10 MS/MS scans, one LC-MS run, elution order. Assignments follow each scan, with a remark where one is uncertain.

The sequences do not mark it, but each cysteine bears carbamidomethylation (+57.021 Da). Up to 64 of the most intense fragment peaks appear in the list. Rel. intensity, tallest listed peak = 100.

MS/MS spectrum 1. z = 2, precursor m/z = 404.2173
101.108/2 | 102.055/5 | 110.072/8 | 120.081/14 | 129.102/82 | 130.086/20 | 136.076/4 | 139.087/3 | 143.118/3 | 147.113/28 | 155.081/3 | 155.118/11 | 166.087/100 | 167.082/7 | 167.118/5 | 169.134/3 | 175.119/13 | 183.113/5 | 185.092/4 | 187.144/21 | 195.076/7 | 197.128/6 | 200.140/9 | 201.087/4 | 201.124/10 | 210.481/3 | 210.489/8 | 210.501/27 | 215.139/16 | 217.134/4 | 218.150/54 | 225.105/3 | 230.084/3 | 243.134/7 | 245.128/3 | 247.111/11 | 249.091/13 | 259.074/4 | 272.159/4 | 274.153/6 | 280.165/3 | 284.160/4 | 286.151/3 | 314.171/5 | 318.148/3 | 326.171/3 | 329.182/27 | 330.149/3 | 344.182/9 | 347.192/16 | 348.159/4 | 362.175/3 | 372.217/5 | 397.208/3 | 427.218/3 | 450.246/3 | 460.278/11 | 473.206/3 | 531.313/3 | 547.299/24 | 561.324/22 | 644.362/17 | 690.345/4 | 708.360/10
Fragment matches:
imm K 101.108
imm E 102.055
y1-H2O 129.102
y1-NH3 130.086
y1 147.113
b2-CH4SO 183.113
y2-H2O 200.140
y2-NH3 201.124
y2 218.150
b2 247.111
y5-H2O^2 272.159
b3-CH4SO 284.160
internal LEA 314.171
internal TLE-H2O 326.171
y3-H2O 329.182
b3-H2O 330.149
internal TLE 344.182
y3 347.192
b3 348.159
internal M[Oxidation]TL 362.175
precursor-CH4SO^2 372.217
y4 460.278
y5 561.324
y6-CH4SO 644.362
y6-H2O 690.345
y6 708.360
Leading candidate: VM[Oxidation]TLEAK
Match confidence: almost certain
Not ruled out: nothing close
Explained intensity: 51%
Observed mass: 806.420 Da
Order not shown by the fragments: none

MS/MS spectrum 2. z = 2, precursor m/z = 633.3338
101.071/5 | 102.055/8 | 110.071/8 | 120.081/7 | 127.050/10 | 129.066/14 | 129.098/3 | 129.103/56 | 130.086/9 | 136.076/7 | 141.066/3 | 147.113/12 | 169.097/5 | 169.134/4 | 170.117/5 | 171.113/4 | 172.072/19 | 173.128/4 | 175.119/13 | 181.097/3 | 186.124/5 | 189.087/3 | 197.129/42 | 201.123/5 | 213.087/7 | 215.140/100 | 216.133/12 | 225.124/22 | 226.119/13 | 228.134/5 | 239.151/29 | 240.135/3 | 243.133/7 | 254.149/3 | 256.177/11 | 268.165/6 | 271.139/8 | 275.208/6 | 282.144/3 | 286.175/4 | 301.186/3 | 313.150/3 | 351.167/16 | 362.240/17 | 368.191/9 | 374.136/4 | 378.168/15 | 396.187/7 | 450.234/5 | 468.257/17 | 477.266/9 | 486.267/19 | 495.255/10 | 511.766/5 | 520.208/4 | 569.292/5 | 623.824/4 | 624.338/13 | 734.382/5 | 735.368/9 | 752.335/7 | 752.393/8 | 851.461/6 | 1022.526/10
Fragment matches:
imm Q 101.071
a1 102.055
imm F 120.081
y1-H2O 129.103
y1-NH3 130.086
y1 147.113
internal IG 171.113
internal GN 172.072
a2 215.140
internal SK 216.133
b2-H2O 225.124
internal VQ 228.134
b2 243.133
internal GNV 271.139
y2 275.208
b3-H2O 282.144
y3 362.240
y6-NH3^2 368.191
b4-H2O 396.187
y4 477.266
b5-H2O 495.255
y9^2 511.766
precursor-H2O^2 623.824
y5 624.338
y6-H2O 734.382
y6-NH3 735.368
y6 752.393
y7 851.461
y9 1022.526
Leading candidate: EIGNVQFDSKK isolated at M+1
Match confidence: almost certain
Not ruled out: nothing close
Explained intensity: 56%
Observed mass: 1264.653 Da (M+1 peak)
Order not shown by the fragments: E1-I2, G3-N4

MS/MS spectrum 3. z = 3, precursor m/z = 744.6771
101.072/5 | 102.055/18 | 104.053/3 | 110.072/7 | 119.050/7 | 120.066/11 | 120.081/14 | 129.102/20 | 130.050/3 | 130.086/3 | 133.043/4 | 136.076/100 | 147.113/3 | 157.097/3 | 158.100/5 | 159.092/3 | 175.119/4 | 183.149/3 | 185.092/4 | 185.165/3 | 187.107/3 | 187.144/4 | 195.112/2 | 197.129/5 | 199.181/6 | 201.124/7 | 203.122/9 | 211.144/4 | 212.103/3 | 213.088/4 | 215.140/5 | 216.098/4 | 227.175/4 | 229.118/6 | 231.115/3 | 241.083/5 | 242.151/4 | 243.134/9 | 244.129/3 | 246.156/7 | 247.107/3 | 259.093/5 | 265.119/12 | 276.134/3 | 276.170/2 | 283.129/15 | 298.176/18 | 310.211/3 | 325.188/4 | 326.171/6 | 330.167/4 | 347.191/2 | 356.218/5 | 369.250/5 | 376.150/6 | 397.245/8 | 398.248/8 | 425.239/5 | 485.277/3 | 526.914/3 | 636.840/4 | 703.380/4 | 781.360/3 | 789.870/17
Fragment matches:
imm Q 101.072
y1-H2O 102.055
imm H 110.072
y1 120.066
imm F 120.081
imm Y 136.076
internal SL 201.124
internal LE-CO 215.140
internal LD 229.118
internal EE-H2O 241.083
internal QL 242.151
internal LE 243.134
internal EE 259.093
y2-H2O 265.119
internal FQ 276.134
b2 276.170
y2 283.129
b6 703.380
b14-NH3^2 781.360
b14^2 789.870
Leading candidate: KFQLADHNHDGSLDLEEYT
Match confidence: more likely than not
Not ruled out: nothing close
Observed mass: 2231.009 Da

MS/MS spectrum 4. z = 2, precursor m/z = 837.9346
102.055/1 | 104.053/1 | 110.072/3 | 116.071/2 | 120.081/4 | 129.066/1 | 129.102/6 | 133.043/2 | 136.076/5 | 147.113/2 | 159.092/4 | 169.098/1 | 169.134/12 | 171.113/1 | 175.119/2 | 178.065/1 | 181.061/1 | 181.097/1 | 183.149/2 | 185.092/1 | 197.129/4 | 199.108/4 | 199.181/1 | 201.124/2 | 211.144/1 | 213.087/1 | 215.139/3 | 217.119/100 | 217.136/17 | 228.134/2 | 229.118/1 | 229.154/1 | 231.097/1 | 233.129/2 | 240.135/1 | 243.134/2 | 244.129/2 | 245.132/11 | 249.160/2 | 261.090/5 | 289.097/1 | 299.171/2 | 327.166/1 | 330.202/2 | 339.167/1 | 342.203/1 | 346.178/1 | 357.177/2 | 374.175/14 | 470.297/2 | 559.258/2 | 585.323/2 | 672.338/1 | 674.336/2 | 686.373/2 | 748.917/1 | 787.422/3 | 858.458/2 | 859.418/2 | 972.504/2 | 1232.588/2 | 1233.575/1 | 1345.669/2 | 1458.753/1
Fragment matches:
y1-H2O 102.055
imm M 104.053
internal LP-CO 183.149
y2-H2O 199.108
internal DL-CO 201.124
internal LP 211.144
internal EI-CO 215.139
y2 217.119
a2 217.136
internal IN 228.134
internal DL 229.118
internal EI 243.134
internal DK 244.129
b2 245.132
internal ME 261.090
internal INA 299.171
y3 330.202
internal EIN-H2O 339.167
internal DLL 342.203
a3 346.178
internal EIN 357.177
b3 374.175
internal KDLL 470.297
b6 672.338
b11 1232.588
b12 1345.669
b13 1458.753
Leading candidate: IMEINATTDKDLLPT
Match confidence: more likely than not
Not ruled out: nothing close
Observed mass: 1673.855 Da

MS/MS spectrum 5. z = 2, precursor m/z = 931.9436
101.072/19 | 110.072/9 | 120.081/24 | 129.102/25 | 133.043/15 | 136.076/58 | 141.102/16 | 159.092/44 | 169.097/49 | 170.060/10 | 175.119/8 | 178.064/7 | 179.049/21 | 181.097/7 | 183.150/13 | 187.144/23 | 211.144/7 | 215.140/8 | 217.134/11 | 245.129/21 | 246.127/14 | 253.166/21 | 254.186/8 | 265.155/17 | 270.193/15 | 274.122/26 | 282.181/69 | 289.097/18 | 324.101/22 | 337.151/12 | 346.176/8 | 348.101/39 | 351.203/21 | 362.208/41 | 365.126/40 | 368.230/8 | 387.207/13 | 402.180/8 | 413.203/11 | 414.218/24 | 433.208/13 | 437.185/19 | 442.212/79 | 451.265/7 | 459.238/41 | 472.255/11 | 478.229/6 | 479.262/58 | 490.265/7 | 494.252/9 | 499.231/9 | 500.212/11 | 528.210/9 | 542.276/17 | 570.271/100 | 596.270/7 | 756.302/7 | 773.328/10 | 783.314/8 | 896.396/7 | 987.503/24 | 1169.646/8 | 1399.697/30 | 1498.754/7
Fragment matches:
imm Q 101.072
imm C(cam) 133.043
imm Y 136.076
imm W 159.092
y1 179.049
b2-NH3 253.166
b2 270.193
y2 365.126
internal PISD 413.203
b9^2 494.252
b9 987.503
b13 1399.697
b14 1498.754
Leading candidate: LRPAYQGSNPISDVWC
Match confidence: more likely than not
Not ruled out: nothing close
Observed mass: 1861.873 Da

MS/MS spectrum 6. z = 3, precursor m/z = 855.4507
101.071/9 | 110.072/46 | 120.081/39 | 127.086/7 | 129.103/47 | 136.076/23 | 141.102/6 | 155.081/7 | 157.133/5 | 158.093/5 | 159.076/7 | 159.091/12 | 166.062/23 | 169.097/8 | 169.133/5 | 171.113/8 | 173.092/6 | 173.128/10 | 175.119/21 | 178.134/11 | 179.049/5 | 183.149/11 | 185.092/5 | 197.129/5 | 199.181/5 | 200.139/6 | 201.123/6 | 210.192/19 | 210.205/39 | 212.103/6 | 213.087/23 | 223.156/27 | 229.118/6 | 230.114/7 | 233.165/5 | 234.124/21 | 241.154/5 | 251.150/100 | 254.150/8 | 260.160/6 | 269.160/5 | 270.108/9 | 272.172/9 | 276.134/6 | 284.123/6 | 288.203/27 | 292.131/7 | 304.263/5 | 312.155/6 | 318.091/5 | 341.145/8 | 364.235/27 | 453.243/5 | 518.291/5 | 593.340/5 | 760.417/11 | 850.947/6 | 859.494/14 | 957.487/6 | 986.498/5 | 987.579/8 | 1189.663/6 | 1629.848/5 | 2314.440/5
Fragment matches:
imm H 110.072
y1-NH3 158.093
y1 175.119
internal GTA-H2O 212.103
a2 223.156
internal GTA 230.114
b2 251.150
internal GPD 270.108
internal PDA 284.123
y2 288.203
internal PDV 312.155
internal AGPD 341.145
b3 364.235
y4 518.291
b6 593.340
y6 760.417
y15^2 850.947
y7 859.494
y8 987.579
y10 1189.663
y14 1629.848
Leading candidate: LHLGTAGPDAPDVEAMKVEITELR isolated at M+2
Match confidence: almost certain
Not ruled out: nothing close
Explained intensity: 43%
Protein match: c-Myc-binding protein (BOX15_Mlig003992g1, A0A267DXN0)
Observed mass: 2563.330 Da (M+2 peak)
Order not shown by the fragments: L1-H2, G4-A6, G7-D9, P11-E14, A15-M16, E19-I20, T21-E22

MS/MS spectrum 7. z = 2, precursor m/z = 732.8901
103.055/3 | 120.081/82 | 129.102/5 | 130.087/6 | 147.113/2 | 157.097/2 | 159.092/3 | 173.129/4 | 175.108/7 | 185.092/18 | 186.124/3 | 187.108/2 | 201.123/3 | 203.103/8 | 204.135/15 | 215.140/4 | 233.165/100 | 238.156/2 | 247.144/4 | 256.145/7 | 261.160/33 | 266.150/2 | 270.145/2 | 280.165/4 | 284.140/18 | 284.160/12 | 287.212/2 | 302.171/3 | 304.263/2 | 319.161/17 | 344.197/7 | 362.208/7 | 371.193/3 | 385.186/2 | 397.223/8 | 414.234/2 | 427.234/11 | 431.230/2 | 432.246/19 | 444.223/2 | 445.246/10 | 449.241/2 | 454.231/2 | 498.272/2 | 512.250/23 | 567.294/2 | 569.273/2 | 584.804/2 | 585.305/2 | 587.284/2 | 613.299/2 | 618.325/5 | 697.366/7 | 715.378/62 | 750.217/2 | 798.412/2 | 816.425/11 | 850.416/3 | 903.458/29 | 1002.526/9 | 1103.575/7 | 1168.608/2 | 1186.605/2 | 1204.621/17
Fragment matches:
imm F 120.081
y1-H2O 129.102
y1-NH3 130.087
y1 147.113
imm W 159.092
internal TV-CO 173.129
internal TT-CO 175.108
internal TT-H2O 185.092
y2-H2O 186.124
y2-NH3 187.108
internal TV 201.123
internal TT 203.103
y2 204.135
internal IT 215.140
a2 233.165
internal PW-CO 256.145
b2 261.160
internal PW 284.140
internal TTV-H2O 284.160
internal TTV 302.171
y3 319.161
b3-H2O 344.197
b3 362.208
internal TPW 385.186
internal PWL 397.223
y4-H2O 414.234
y4 432.246
b4-H2O 445.246
internal TPWL 498.272
internal PWLD 512.250
internal PWLDG 569.273
y5 618.325
y6-H2O 697.366
y6 715.378
y7-H2O 798.412
y7 816.425
y8 903.458
y9 1002.526
y10 1103.575
y11-H2O 1186.605
y11 1204.621
Leading candidate: FITTVSTPWLDGK
Match confidence: almost certain
Not ruled out: nothing close
Explained intensity: 91%
Observed mass: 1463.766 Da
Order not shown by the fragments: F1-I2

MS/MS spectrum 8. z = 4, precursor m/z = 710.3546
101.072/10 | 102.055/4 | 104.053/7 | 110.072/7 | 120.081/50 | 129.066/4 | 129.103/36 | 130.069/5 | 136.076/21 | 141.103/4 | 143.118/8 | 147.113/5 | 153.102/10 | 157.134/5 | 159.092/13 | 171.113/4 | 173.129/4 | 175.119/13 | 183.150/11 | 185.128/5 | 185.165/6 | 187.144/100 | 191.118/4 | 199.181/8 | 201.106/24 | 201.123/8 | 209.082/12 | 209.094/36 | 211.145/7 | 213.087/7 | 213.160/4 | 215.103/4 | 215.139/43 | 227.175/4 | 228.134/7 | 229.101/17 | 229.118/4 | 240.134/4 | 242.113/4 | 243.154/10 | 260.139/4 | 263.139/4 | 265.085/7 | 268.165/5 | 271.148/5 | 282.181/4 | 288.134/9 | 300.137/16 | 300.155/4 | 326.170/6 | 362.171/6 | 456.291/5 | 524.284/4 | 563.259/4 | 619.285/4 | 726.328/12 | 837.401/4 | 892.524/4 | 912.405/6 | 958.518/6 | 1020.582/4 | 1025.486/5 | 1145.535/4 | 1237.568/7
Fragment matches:
imm Q 101.072
imm E 102.055
imm M 104.053
imm F 120.081
imm Y 136.076
imm W 159.092
y1 175.119
internal LP-CO 183.150
a2 187.144
internal LL-CO 199.181
internal PM-CO 201.106
internal N[Deamidated]I-CO 201.123
internal LP 211.145
internal PD 213.087
b2 215.139
internal LL 227.175
internal PM 229.101
internal N[Deamidated]I 229.118
internal PDL 326.170
y4 563.259
y9^2 619.285
y5 726.328
y6 912.405
y7 1025.486
y9 1237.568
Leading candidate: TLLPMEQFRN[Deamidated]IEKPDLWYQMER
Match confidence: more likely than not
Not ruled out: TLLPMEQ[Deamidated]FRNIEKPDLWYQMER [less likely]
Observed mass: 2837.389 Da

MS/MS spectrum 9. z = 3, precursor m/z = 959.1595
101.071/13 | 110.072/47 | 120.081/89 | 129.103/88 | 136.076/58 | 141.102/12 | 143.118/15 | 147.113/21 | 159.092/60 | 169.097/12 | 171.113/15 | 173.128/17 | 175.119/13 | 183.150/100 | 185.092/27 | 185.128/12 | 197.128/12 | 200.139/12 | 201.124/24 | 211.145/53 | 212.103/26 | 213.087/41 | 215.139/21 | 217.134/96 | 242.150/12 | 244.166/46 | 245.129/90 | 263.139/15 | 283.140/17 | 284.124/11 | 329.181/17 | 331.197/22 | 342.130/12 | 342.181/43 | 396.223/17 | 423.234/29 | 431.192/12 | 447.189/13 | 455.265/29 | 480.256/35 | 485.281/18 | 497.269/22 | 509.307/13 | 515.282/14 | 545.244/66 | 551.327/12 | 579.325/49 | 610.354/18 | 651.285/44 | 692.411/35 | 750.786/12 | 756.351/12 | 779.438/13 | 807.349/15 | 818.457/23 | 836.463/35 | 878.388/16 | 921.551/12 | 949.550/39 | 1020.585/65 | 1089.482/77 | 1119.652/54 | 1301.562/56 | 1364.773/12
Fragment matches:
imm H 110.072
imm F 120.081
y1-H2O 129.103
internal GI-CO 143.118
y1 147.113
b2-H2O 169.097
internal GI 171.113
internal IS-CO 173.128
internal PL-CO 183.150
internal SP 185.092
internal IA 185.128
internal VP 197.128
internal IS 201.124
internal PL 211.145
internal PN 212.103
internal PD 213.087
internal PF-CO 217.134
internal GIA 242.150
y2 244.166
internal PF 245.129
internal PNA 283.140
internal SGIA 329.181
y3 331.197
internal PFP 342.181
b4 423.234
internal PFPL 455.265
b5 480.256
y10^2 545.244
b12-H2O^2 551.327
b6 579.325
y12^2 651.285
b7 692.411
y14^2 756.351
b8 779.438
y7 807.349
b9-H2O 818.457
b9 836.463
y8 878.388
a10 921.551
b10 949.550
b11 1020.585
y10 1089.482
b12 1119.652
y12 1301.562
Leading candidate: SVVHGVISGIAVPFPLPDPNACNAMSPK isolated at M+1
Match confidence: almost certain
Not ruled out: nothing close
Explained intensity: 81%
Observed mass: 2874.457 Da (M+1 peak)
Order not shown by the fragments: S1-H4, P13-F14, P15-L16, P17-D18, P19-N20, C22-M25

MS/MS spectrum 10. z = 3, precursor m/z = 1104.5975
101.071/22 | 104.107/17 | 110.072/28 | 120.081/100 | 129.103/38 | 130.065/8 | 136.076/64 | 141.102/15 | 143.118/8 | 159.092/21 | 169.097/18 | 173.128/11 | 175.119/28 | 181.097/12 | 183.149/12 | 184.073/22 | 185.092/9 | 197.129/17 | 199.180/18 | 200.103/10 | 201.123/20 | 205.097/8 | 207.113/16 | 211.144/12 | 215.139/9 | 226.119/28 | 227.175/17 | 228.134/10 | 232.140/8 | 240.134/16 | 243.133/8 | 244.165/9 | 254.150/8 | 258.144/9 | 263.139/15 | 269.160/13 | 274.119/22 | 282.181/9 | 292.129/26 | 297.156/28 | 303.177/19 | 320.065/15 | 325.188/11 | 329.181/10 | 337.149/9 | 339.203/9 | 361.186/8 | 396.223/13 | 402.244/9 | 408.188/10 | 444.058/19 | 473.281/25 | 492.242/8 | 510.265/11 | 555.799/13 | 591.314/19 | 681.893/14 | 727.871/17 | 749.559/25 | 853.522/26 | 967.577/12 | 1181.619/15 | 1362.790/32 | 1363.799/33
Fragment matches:
imm Q 101.071
imm F 120.081
imm Y 136.076
y1 175.119
a2 199.180
internal AGA 200.103
internal PAG 226.119
b2 227.175
internal GAV 228.134
y2 232.140
internal GSL-H2O 240.134
internal GSL 258.144
internal FGS-H2O 274.119
internal PLA 282.181
internal FGS 292.129
internal QPA 297.156
y3 303.177
internal NPL 325.188
internal GSLA 329.181
internal NPLA 396.223
y4 402.244
y5 473.281
internal PAGAVN 510.265
b10^2 555.799
b11^2 591.314
y15^2 681.893
b14-H2O^2 727.871
y9 853.522
y10 967.577
b11 1181.619
y15 1362.790
y15 isotope 1363.799
Leading candidate: ILAQLDRNDAAFGSLAYQPAGAVNPLAVAVAGR isolated at M+2
Match confidence: highly likely
Not ruled out: nothing close
Explained intensity: 60%
Observed mass: 3310.771 Da (M+2 peak)
Order not shown by the fragments: A3-A10, F12-Q18, P19-V23, P25-V28

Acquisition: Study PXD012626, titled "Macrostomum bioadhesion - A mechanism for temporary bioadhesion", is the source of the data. Biological source: Macrostomum lignano. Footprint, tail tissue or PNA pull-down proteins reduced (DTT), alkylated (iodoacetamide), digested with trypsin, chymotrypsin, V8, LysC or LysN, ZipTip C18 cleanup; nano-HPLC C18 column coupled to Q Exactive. Recorded for this sample: strain: DV1. Digestion of the proteins employed trypsin. Fragmentation was carried out by HCD, with Q Exactive as the instrument.